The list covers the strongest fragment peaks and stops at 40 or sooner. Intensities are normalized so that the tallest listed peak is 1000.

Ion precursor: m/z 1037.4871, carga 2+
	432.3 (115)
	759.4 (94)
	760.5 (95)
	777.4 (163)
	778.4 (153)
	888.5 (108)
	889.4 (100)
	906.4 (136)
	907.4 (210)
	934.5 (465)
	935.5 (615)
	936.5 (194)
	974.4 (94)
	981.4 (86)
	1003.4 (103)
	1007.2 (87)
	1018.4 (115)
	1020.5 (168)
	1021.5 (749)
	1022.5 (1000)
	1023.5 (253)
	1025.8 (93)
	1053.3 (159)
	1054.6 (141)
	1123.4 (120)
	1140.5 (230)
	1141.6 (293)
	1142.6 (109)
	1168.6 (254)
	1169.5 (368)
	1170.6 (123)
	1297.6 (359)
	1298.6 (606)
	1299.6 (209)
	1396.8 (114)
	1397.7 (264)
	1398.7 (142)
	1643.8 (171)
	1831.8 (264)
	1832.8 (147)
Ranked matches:
- SFQEWVEFSPYEIGMPK (strong)
Modified residues: none
Formula: C98H136N20O28S
Mass error: +2.1 ppm
Intensity explained: 35%
Backbone bonds with an ion: 6 of 16
Fragment assignments:
1021.5	y9
934.5	y8
1297.6	y11
1168.6	y10
1140.5	b9
777.4	b6
1053.3	b8
906.4	b7
1123.4	b9-NH3
432.3	y4
1396.8	y12
888.5	b7-H2O
1003.4	y9-H2O
760.5	b6-NH3
759.4	b6-H2O

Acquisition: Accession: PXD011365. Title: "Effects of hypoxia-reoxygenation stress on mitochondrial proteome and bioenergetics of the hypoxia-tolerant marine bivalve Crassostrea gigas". The sample analysed here came from Magallana gigas. Experimental condition: material: gill mitochondria; extract: phosphoprotein-enriched mitochondrial proteins. Proteolytic enzyme: trypsin. Fragment tolerance: 0.5 m/z.